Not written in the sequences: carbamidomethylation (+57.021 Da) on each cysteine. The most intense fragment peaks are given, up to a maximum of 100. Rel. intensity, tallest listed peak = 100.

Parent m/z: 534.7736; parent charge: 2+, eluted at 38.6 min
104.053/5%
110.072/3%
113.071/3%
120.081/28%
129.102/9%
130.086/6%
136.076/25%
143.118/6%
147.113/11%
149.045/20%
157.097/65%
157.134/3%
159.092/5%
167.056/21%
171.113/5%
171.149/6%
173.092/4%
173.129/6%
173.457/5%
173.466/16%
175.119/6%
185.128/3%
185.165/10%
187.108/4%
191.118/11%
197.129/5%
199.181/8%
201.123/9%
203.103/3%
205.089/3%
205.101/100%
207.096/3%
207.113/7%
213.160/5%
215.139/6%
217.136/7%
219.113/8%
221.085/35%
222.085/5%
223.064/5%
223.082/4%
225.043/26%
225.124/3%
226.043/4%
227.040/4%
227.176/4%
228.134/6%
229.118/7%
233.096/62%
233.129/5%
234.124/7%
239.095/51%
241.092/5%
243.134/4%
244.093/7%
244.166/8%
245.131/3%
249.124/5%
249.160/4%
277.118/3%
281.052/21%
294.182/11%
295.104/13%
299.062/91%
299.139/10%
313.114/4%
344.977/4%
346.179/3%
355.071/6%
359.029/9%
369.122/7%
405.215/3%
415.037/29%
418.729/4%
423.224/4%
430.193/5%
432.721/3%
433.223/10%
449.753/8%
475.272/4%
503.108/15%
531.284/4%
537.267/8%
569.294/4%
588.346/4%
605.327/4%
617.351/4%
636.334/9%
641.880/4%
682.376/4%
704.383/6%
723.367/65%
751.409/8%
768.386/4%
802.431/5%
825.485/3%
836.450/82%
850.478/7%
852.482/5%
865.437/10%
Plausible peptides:
- TMISVNEFK	0.99
Modifications: none; Molecular formula: C47H77N11O15S; Error: +0.5 ppm; Share of listed intensity explained: 34%; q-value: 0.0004; Precursor neutral mass: 1067.533 Da; Residues whose order the peaks leave open: T1-M2
Ion assignments: a2 205.101; y7 836.450; y6 723.367; b2 233.096; imm(F) 120.081; y1 147.113; y2 294.182; y1-18 129.102; y5 636.334; y4 537.267; y1-17 130.086; imm(M) 104.053; internal-SVNE 430.193; y3 423.224; y7(2+) 418.729; y3-18 405.215; b3 346.179

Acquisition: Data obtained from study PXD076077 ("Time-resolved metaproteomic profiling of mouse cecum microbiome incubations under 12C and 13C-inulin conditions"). Enzyme: trypsin. Fragmentation by HCD; spectra measured on Orbitrap Fusion.